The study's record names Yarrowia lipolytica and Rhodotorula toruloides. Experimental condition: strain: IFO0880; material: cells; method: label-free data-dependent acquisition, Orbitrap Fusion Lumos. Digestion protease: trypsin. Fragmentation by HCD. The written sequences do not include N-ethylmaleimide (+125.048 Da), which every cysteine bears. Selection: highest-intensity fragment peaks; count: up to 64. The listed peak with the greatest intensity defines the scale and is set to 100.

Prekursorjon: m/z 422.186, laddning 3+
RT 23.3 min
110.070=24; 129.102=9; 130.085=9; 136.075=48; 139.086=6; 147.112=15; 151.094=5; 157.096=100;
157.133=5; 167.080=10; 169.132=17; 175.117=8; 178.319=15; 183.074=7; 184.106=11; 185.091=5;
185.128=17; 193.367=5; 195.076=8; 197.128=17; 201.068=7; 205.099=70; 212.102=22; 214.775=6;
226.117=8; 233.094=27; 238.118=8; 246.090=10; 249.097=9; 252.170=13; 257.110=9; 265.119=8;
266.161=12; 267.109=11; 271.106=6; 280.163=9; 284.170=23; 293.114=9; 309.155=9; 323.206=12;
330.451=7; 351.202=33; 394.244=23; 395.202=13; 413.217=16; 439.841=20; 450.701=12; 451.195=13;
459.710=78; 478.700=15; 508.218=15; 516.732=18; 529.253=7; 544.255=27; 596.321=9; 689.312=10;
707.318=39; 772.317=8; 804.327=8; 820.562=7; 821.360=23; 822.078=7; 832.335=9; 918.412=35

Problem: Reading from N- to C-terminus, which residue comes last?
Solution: Lysine, i.e. K.

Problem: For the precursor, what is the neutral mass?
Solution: With 1.00728 as the proton mass, (m/z − 1.00728) × 3 = 1263.536 Da.

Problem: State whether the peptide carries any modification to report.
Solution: No, none to report.

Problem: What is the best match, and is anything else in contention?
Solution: TMNPNYMEHK (confidence 99%)

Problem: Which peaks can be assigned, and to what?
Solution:
ion	m/z
y1	147.112
y2	284.170
y3	413.217
y4	544.255
y5	707.318
y6	821.360
y7	918.412
y7 2+	459.710
y8 2+	516.732
b2	233.094
y1-H2O	129.102
y1-NH3	130.085
y2-H2O	266.161
y3-H2O	395.202
y5-H2O	689.312
y6-NH3	804.327
y7-H2O 2+	450.701
y7-NH3 2+	451.195
y8-NH3 2+	508.218
a2	205.099
int NP-CO	184.106
int NP	212.102
int MN	246.090
int EH-H2O	249.097
int EH	267.109
immonium H	110.070
immonium Y	136.075

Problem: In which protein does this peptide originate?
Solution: BY PROTMAP: gi|472586288|gb|EMS23816.1| glycogen synthase kinase 3 beta [Rhodosporidium toruloides NP11] (FGENESH: predicted gene_12.171, A0A0K3CNT7, Rhodotorula toruloides), residues 398 to 407; it is shared, with other genes numbering 3.